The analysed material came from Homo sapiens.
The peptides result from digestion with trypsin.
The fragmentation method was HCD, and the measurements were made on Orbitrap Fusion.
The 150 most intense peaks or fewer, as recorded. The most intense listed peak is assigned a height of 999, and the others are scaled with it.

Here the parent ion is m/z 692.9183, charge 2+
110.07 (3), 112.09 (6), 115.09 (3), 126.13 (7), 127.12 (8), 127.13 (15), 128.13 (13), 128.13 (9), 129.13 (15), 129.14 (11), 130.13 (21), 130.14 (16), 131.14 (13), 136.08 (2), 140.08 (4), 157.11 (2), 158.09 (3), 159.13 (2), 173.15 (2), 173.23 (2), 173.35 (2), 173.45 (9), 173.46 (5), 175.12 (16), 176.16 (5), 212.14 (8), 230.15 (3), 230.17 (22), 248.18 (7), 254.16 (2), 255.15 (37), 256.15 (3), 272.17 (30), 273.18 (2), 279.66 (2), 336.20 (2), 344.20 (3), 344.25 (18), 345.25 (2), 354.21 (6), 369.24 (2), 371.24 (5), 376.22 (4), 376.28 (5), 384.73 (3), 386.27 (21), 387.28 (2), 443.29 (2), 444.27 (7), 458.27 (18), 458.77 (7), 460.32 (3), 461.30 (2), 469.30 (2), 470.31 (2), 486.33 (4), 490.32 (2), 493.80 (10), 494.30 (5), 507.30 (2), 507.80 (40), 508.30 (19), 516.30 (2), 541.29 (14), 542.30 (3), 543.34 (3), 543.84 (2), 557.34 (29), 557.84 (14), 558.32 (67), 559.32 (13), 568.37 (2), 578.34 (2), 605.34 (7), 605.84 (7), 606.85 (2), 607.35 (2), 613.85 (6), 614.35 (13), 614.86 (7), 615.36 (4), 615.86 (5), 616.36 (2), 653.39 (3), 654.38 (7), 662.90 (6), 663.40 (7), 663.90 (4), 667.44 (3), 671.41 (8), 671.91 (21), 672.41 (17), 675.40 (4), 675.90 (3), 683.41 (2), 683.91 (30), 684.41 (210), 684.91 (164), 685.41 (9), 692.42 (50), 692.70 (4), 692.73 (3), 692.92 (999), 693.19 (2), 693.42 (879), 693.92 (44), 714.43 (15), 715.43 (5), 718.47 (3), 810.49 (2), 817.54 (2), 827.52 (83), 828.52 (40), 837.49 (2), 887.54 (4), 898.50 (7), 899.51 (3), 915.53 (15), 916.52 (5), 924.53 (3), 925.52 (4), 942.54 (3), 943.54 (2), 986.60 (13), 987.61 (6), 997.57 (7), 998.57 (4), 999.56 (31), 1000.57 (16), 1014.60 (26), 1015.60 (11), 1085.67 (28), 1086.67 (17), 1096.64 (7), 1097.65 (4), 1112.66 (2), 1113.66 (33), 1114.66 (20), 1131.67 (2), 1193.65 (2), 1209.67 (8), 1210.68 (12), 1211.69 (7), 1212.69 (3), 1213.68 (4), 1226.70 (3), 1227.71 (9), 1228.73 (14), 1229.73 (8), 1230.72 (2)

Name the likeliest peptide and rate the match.
(+229.16)-RGDLPFVVPR
Confidence: near certain, 99%

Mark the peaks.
[(112.09, "immonium R-NH3"), (126.13, "reporter"), (127.12, "reporter"), (127.13, "reporter"), (128.13, "reporter"), (128.13, "reporter"), (129.13, "reporter"), (129.14, "reporter"), (130.13, "reporter"), (130.14, "reporter"), (131.14, "reporter"), (157.11, "y1-H2O"), (158.09, "y1-NH3"), (175.12, "y1"), (230.17, "tag ion"), (254.16, "y2-H2O"), (255.15, "y2-NH3"), (256.15, "y2-NH3 13C"), (272.17, "y2"), (273.18, "y2 13C"), (344.20, "int. PFV"), (354.21, "y3-NH3"), (371.24, "y3"), (376.22, "b5-NH3++"), (384.73, "b5++"), (386.27, "b1"), (387.28, "b1 13C"), (443.29, "b2"), (458.27, "b6++"), (458.77, "b6++ 13C"), (507.80, "b7++"), (508.30, "b7++ 13C"), (541.29, "b3-NH3"), (542.30, "b3-NH3 13C"), (557.34, "b8++"), (557.84, "b8++ 13C"), (558.32, "b3"), (559.32, "b3 13C"), (654.38, "b4-NH3"), (671.41, "b4"), (683.91, "precursor-H2O++"), (684.41, "precursor-NH3++"), (684.91, "precursor-NH3++ 13C"), (685.41, "precursor-NH3++ 13C2"), (692.92, "precursor++"), (693.42, "precursor++ 13C"), (693.92, "precursor++ 13C2"), (714.43, "y6"), (715.43, "y6 13C"), (810.49, "y7-NH3"), (827.52, "y7"), (828.52, "y7 13C"), (887.54, "a6"), (898.50, "b6-NH3"), (915.53, "b6"), (924.53, "y8-H2O"), (925.52, "y8-NH3"), (942.54, "y8"), (943.54, "y8 13C"), (986.60, "a7"), (987.61, "a7 13C"), (997.57, "b7-NH3"), (998.57, "b7-NH3 13C"), (999.56, "y9"), (1000.57, "y9 13C"), (1014.60, "b7"), (1015.60, "b7 13C"), (1085.67, "a8"), (1086.67, "a8 13C"), (1096.64, "b8-NH3"), (1097.65, "b8-NH3 13C"), (1113.66, "b8"), (1114.66, "b8 13C")]

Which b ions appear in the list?
b1, b2, b3, b4, b5, b6, b7 and b8.